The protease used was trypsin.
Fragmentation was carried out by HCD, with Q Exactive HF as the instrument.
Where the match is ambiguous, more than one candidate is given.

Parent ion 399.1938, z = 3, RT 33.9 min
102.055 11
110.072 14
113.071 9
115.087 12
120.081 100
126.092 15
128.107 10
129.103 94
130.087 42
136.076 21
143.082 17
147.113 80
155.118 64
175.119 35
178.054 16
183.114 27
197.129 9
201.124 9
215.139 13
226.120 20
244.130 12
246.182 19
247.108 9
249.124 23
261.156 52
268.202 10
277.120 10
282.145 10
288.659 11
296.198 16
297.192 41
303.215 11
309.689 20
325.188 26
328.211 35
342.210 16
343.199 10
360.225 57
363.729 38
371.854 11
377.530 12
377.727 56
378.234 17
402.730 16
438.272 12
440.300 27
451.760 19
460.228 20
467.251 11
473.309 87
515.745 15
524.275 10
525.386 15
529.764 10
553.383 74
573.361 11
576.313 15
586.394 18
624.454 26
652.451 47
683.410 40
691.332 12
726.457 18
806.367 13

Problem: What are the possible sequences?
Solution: FELDDGTDRK 99%

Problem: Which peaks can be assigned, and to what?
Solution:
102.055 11 imm E
110.072 14 none
113.071 9 none
115.087 12 none
120.081 100 imm F
126.092 15 none
128.107 10 none
129.103 94 y1-H2O+
130.087 42 y1-NH3+
136.076 21 none
143.082 17 none
147.113 80 y1+
155.118 64 none
175.119 35 none
178.054 16 none
183.114 27 none
197.129 9 none
201.124 9 none
215.139 13 none
226.120 20 none
244.130 12 none
246.182 19 none
247.108 9 none
249.124 23 a2+
261.156 52 none
268.202 10 none
277.120 10 b2+
282.145 10 none
288.659 11 y5++
296.198 16 none
297.192 41 none
303.215 11 y2+
309.689 20 none
325.188 26 none
328.211 35 none
342.210 16 none
343.199 10 none
360.225 57 none
363.729 38 none
371.854 11 none
377.530 12 none
377.727 56 none
378.234 17 none
402.730 16 none
438.272 12 none
440.300 27 none
451.760 19 none
460.228 20 y8++
467.251 11 none
473.309 87 none
515.745 15 y9-H2O++
524.275 10 none
525.386 15 none
529.764 10 none
553.383 74 none
573.361 11 none
576.313 15 y5+
586.394 18 none
624.454 26 none
652.451 47 none
683.410 40 none
691.332 12 y6+
726.457 18 none
806.367 13 y7+

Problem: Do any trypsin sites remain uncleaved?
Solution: Uncut after R9; total 1.

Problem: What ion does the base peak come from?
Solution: m/z 120.081 corresponds to imm F, i.e. the immonium ion of phenylalanine.

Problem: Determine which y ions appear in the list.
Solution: y1, y2, y5, y6, y7 and y8.

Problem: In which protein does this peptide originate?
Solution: UPF0473 protein DFP98_106246 (DFP98_106246, A0A3D9KEP4, Cohnella phaseoli), residues 32 to 41; it is shared, with other genes numbering 1.